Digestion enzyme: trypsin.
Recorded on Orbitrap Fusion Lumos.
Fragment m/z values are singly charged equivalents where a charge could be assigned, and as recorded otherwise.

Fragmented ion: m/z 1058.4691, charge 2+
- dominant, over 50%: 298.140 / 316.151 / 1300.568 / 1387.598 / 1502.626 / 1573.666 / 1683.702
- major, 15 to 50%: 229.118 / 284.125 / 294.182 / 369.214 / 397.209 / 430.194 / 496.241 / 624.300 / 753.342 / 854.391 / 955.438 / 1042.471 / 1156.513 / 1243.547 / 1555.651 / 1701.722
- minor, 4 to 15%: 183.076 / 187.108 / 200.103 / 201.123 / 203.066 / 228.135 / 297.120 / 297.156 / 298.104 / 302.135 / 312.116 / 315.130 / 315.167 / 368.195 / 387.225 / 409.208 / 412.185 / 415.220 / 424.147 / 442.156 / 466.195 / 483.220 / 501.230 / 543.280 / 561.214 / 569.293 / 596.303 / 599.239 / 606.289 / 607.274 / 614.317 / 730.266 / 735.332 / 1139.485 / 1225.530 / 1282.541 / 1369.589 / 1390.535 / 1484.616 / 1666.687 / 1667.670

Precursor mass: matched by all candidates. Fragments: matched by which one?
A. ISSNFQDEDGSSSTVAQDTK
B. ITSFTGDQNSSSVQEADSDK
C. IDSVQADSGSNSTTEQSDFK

Answer C: IDSVQADSGSNSTTEQSDFK. A count of matched b and y ions gives 1 for A, 2 for B and 20 for C.

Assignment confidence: 0.99
Annotation:
187.11: int(SV)
200.10: int(QA)
201.12: a2
203.07: int(DS)
228.14: int(VQ)
229.12: b2
284.13: int(DSV-H2O)
294.18: y2
297.16: int(SVQ-H2O)
298.14: b3-H2O
302.14: int(DSV)
315.13: int(QAD)
315.17: int(SVQ)
316.15: b3
387.23: a4
397.21: b4-H2O
409.21: y3
415.22: b4
430.19: int(DSVQ)
496.24: y4
543.28: b5
596.30: b6-H2O
606.29: y5-H2O
607.27: y5-NH3
614.32: b6
624.30: y5
735.33: y6-H2O
753.34: y6
854.39: y7
955.44: y8
1042.47: y9
1139.49: y10-NH3
1156.51: y10
1225.53: y11-H2O
1243.55: y11
1300.57: y12
1369.59: y13-H2O
1387.60: y13
1484.62: y14-H2O
1502.63: y14
1555.65: y15-H2O
1573.67: y15
1683.70: y16-H2O
1701.72: y16